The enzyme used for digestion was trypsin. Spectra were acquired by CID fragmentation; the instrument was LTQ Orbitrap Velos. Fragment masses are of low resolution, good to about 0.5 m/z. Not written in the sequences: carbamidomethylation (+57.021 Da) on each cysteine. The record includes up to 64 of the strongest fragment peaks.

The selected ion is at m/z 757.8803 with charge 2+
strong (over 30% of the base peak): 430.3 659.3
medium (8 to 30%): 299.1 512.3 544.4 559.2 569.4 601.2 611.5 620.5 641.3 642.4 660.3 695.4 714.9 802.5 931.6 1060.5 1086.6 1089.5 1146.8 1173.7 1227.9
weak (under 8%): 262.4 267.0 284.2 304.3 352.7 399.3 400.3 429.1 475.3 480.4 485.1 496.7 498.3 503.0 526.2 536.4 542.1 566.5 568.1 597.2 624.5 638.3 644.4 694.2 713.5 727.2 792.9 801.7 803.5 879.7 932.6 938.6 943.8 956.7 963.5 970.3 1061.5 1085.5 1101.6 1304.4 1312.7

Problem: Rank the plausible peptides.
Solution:
- ELVLEEGWEPASR: very strong

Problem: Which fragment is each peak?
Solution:
- 430.3: y4
- 559.2: y5
- 566.5: b5-H2O
- 695.4: b6-H2O
- 713.5: b6
- 802.5: y7
- 803.5: y7 13C
- 931.6: y8
- 932.6: y8 13C
- 938.6: b8-H2O
- 956.7: b8
- 1060.5: y9
- 1061.5: y9 13C
- 1085.5: b9
- 1173.7: y10
- 1312.7: a12

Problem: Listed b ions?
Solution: b6, b8 and b9.

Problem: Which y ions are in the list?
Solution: y4, y5, y7, y8, y9 and y10.

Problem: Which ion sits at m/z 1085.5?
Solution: m/z 1085.5 represents b9, namely the first 9 residues (ELVLEEGWE), charge 1+.